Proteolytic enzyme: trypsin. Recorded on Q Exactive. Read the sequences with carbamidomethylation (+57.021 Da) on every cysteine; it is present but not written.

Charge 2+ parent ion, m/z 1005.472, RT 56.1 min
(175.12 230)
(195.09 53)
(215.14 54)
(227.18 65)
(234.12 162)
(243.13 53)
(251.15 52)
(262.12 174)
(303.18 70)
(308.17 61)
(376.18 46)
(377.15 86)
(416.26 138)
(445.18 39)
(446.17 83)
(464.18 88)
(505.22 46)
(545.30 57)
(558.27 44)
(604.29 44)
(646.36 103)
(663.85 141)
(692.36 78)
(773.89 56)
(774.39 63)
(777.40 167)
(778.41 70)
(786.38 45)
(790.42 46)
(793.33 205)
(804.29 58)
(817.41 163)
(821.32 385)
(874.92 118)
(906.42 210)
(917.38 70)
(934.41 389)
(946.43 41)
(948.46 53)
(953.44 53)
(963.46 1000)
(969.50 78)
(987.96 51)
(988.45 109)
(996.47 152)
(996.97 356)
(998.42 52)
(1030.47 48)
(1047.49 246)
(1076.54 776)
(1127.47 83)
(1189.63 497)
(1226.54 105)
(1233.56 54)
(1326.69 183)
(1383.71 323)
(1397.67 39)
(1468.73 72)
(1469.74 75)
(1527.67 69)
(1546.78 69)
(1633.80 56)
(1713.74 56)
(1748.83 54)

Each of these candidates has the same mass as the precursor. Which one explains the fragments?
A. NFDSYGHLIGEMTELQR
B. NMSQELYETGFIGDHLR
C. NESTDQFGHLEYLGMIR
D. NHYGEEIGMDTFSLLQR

Candidate A. Series b and y, matched ions: 27 for A, 2 for B, 2 for C and 4 for D.

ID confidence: 0.99
Ion assignments: 175.12 y1, 195.09 int(GH), 215.14 int(EL-CO), 227.18 int(LI), 234.12 a2, 243.13 int(EL), 251.15 int(HL), 262.12 b2, 303.18 y2, 308.17 int(GHL), 377.15 b3, 416.26 y3, 445.18 int(SYGH), 446.17 b4-H2O, 464.18 b4, 545.30 y4, 646.36 y5, 663.85 y11^2, 692.36 y12^2, 773.89 y13^2, 774.39 y13^2 13C, 777.40 y6, 778.41 y6 13C, 793.33 a7, 804.29 b7-NH3, 817.41 y14^2, 821.32 b7, 874.92 y15^2, 906.42 a8, 917.38 b8-NH3, 934.41 b8, 946.43 y8-NH3, 948.46 y16^2, 963.46 y8, 996.47 precursor-H2O^2, 996.97 precursor-NH3^2, 1030.47 b9-NH3, 1047.49 b9, 1076.54 y9, 1189.63 y10, 1233.56 b11, 1326.69 y11, 1383.71 y12, 1546.78 y13, 1633.80 y14, 1748.83 y15